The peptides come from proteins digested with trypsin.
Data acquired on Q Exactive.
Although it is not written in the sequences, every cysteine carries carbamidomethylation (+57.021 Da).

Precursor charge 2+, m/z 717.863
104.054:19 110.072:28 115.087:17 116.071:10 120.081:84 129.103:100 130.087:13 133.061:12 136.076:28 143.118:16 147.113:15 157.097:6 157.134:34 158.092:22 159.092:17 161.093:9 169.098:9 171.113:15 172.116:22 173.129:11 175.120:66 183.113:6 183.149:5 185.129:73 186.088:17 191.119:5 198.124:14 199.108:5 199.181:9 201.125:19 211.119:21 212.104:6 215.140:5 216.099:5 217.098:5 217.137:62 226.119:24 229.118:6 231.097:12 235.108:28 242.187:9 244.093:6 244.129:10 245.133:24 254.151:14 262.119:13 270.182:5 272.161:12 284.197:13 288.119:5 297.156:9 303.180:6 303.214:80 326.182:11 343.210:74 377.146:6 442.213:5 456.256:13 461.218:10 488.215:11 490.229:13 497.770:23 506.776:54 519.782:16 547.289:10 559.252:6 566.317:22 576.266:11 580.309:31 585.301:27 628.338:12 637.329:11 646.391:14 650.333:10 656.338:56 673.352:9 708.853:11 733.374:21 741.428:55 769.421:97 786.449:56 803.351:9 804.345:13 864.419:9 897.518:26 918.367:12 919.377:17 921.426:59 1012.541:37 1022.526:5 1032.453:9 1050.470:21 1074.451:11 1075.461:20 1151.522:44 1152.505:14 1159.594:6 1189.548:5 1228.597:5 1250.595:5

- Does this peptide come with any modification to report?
  Modifications to report: none.

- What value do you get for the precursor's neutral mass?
  Subtract 1.00728 from the m/z and multiply the result by 2: 1433.711 Da.

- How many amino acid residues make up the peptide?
  Its length is 12 residues.

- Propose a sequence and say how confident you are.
  LAVTEGMWEDKR, probability 90%

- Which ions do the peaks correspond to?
  y2+ 303.21; b2+ 185.13; y1+ 175.12; y7+ 921.43; y9+ 1151.52; a2+ 157.13; y1-NH3+ 158.09; y8+ 1050.47; y5+ 733.37; immonium M 104.05; immonium W 159.09; int. AVT-H2O 254.15; b3+ 284.20; int. AVT 272.16; y9++ 576.27; precursor-H2O++ 708.85; y4+ 547.29; y7++ 461.22; y8-H2O+ 1032.45; y6+ 864.42; int. WEDK 559.25; int. TEG 288.12; y10+ 1250.60

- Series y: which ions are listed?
  y1, y2, y4, y5, y6, y7, y8, y9 and y10.

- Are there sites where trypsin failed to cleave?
  1: after K11.